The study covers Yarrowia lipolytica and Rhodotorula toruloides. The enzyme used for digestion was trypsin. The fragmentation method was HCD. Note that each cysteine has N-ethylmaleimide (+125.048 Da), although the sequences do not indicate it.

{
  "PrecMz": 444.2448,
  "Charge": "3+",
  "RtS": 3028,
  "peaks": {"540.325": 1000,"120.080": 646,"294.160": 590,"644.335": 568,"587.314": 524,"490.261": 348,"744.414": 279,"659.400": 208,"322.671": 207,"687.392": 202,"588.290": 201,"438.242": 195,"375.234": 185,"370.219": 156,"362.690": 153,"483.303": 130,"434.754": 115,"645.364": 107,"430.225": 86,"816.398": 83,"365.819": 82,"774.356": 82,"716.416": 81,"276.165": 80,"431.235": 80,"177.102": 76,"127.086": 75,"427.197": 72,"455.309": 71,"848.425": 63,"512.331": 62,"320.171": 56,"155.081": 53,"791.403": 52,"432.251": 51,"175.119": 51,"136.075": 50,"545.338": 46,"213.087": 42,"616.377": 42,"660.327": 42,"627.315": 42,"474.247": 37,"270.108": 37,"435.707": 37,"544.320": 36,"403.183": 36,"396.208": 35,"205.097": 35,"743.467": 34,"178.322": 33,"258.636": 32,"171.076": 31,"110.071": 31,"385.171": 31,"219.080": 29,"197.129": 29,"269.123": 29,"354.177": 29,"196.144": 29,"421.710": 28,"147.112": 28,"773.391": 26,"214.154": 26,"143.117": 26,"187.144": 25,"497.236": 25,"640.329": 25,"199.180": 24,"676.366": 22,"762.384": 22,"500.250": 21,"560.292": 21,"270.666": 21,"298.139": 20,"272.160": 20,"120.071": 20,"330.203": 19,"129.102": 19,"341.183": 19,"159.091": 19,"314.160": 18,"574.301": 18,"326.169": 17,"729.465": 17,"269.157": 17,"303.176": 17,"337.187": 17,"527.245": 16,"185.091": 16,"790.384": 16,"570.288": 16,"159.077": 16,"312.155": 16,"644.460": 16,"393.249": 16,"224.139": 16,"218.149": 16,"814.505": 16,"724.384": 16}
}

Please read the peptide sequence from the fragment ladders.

Precursor (3+) at m/z 444.2448: neutral mass 1329.713 Da.

y ions: C-terminus first, starting mass water plus a proton (19.018):
y1 175.119: +156.101 = R
y2 276.165: +101.046 = T
y3 375.234: +99.069 = V
y4 490.261: +115.027 = D
y5 587.314: +97.053 = P
y6 644.335: +57.021 = G
y7 791.403: +147.068 = F
y8 848.425: +57.022 = G
From the final y ion to the whole peptide (MH+): 482.29 = a gap, left open

b series read N-terminus first; origin at a proton (1.007):
b 370.219: +369.212 = a gap, left open
b 483.303: +113.084 = L/I
b 540.325: +57.022 = G
b 687.392: +147.067 = F
b 744.414: +57.022 = G

Together the steps give [369.212]LGFGPDVTR, with each open stretch written as its mass. L = Leu or Ile.

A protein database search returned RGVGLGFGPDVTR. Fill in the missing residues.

RGVG accounts for the 369.212 gap (calc. 369.212).
The peptide's calculated mass is 1329.715 Da.

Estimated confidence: near certain, 99%
Interpreted peaks: y1 (175.119), y2 (276.165), y3 (375.234), y4 (490.261), y5 (587.314), y5^2 (294.160), y6 (644.335), y6^2 (322.671), y7 (791.403), y7^2 (396.208), y8 (848.425), b4 (370.219), b5 (483.303), b6 (540.325), b6^2 (270.666), b7 (687.392), b8 (744.414), y5-NH3 (570.288), y6-NH3 (627.315), y6-NH3^2 (314.160), y7-H2O (773.391), b4-NH3^2 (177.102), a5 (455.309), a6 (512.331), a7 (659.400), a8 (716.416), prec-H2O^3 (438.242), int GP-CO (127.086), int GP (155.081), int PD-CO (185.091), int GF (205.097), int PD (213.087), int GPD (270.108), int PDV (312.155), immonium F (120.080)